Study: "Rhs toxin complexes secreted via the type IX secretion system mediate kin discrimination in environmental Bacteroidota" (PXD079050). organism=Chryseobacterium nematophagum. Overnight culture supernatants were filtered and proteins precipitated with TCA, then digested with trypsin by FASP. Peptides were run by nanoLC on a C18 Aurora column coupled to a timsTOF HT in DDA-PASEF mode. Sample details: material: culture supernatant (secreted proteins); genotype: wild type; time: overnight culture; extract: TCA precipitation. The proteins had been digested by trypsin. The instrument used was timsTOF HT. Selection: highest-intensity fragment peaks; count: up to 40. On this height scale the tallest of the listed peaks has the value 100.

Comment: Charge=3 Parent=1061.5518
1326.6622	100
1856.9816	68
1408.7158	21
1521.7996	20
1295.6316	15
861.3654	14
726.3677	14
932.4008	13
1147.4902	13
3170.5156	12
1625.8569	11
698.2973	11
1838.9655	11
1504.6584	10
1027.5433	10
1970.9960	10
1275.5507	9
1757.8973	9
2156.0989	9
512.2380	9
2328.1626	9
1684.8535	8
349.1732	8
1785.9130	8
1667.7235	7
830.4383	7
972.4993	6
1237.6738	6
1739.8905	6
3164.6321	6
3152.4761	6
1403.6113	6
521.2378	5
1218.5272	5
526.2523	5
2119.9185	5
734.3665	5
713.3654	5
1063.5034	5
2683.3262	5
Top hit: ILVSSPNTNTPITGTFNVPADAFVSLTDYK (probable, 90%)
Chemical formula: C144H224N34O47
Theoretical neutral mass: 3181.6183 Da
Bond coverage: 8 of 29
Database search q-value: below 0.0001
Species: Chryseobacterium nematophagum
Annotated peaks: 526.25 = y4 | 726.37 = y6 | 972.50 = y8 | 1326.66 = y12 | 713.37 = y13++ | 2156.10 = y20 | 2683.33 = y25 | 1027.54 = b10 | 1237.67 = b12 | 1757.90 = b17 | 1856.98 = b18 | 1408.72 = y13-NH3 | 1625.86 = b16-H2O | 1739.89 = b17-H2O | 1838.97 = b18-H2O